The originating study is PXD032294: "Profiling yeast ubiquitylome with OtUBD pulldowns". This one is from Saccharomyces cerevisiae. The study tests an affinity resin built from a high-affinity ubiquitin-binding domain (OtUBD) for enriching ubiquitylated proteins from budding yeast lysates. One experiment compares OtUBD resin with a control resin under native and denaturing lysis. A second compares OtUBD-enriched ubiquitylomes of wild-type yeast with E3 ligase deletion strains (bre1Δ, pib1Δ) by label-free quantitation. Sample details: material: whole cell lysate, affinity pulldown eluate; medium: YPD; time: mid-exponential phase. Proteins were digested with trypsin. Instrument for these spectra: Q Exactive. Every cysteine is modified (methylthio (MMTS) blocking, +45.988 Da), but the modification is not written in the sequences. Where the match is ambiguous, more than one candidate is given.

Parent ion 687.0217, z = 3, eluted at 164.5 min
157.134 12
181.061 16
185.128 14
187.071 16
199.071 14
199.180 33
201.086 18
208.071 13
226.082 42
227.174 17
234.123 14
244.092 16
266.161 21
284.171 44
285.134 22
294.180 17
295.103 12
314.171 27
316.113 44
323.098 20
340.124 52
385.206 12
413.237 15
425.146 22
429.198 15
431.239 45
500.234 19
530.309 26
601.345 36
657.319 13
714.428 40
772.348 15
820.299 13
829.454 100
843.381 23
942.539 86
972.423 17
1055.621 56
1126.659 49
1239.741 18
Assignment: ENNFDAELALIDLAVFHK
Estimated probability: 0.99
Mods: none | Formula: C94H143N23O29 | Share of listed intensity explained: 79% | Cleavages seen: 11 of 17 | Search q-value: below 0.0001 | Organism: Saccharomyces cerevisiae | Measured neutral mass: 2058.043 Da | Stretches of unproven order: E1-N2, N3-E7, H17-K18
Fragment matches: internal LA-CO 157.134; internal LA 185.128; internal DA 187.071; internal LI-CO 199.180; internal AE 201.086; b2-H2O 226.082; internal LI 227.174; b2 244.092; y2-H2O 266.161; y2 284.171; internal FH 285.134; internal AEL 314.171; internal DAE 316.113; b3-H2O 340.124; internal AELA 385.206; internal ALID 413.237; internal DAEL 429.198; y3 431.239; y4 530.309; y5 601.345; y6 714.428; y7 829.454; y8 942.539; y9 1055.621; y10 1126.659; y11 1239.741